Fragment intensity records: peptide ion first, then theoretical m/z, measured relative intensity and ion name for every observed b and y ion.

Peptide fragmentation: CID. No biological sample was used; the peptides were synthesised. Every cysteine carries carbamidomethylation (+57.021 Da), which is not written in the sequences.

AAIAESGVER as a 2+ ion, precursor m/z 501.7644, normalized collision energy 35
143.0815	1	b2
175.1190	3	y1
256.1656	29	b3
274.1454	1	y5++
304.1616	9	y2
327.2027	22	b4
338.6667	1	y6++
374.1852	1	y7++
403.2299	7	y3
430.7273	100	y8++
456.2453	27	b5
460.2514	31	y4
466.2458	5	y9++
543.2773	17	b6
547.2834	52	y5
600.2988	4	b7
676.3260	62	y6
699.3672	7	b8
747.3632	90	y7
828.4098	6	b9
860.4472	15	y8
931.4843	1	y9

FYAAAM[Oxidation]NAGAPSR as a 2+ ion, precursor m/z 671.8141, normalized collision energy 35
262.1510	2	y2
311.1390	17	b2
359.2037	100	y3
382.1761	16	b3
410.1925	1	y8++
430.2408	18	y4
445.7111	2	y9++
453.2133	8	b4
481.2296	2	y10++
487.2623	39	y5
516.7482	24	y11++
524.2504	8	b5
558.2994	11	y6
598.2798	4	y12++
672.3423	1	y7
785.3287	4	b7
819.3777	24	y8
856.3658	14	b8
890.4149	32	y9
913.3873	8	b9
961.4520	28	y10
984.4244	57	b10
1032.4891	27	y11
1081.4772	1	b11
1168.5092	5	b12
1195.5525	1	y12

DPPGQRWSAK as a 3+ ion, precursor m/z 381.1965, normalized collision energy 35
147.1128	1	y1
153.0946	1	y3++
213.0870	12	b2
218.1499	1	y2
246.1343	1	y4++
305.1819	1	y3
324.1848	1	y5++
326.1641	1	b6++
367.1612	1	b4
388.2141	1	y6++
416.7249	7	y7++
419.2037	1	b7++
462.7198	1	b8++
465.2512	100	y8++
491.2613	1	y4
495.2198	1	b5
513.7776	2	y9++
647.3624	1	y5
651.3209	1	b6
775.4210	1	y6

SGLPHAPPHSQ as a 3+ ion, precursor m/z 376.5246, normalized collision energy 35
145.0608	4	b2
147.0764	2	y1
186.0873	1	y3++
234.1084	4	y2
246.6319	7	b5++
258.1448	7	b3
282.1505	8	b6++
283.1401	5	y5++
318.6586	5	y6++
355.1976	1	b4
371.1674	23	y3
379.2032	1	b8++
387.1881	12	y7++
435.7145	100	y8++
447.7327	7	b9++
468.2201	2	y4
491.2487	6	b10++
492.2565	20	b5
520.7672	39	y10++
563.2936	2	b6
565.2729	12	y5
636.3100	4	y6
660.3464	1	b7
757.3992	1	b8
773.3689	1	y7
870.4217	1	y8
894.4581	1	b9

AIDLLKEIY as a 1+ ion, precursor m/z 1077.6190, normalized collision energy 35
300.1554	1	b3
413.2395	12	b4
424.2078	1	y3
526.3235	13	b5
552.3028	7	y4
654.4185	5	b6
665.3868	2	y5
778.4709	3	y6
783.4611	50	b7
893.4979	2	y7
896.5452	100	b8
1006.5819	1	y8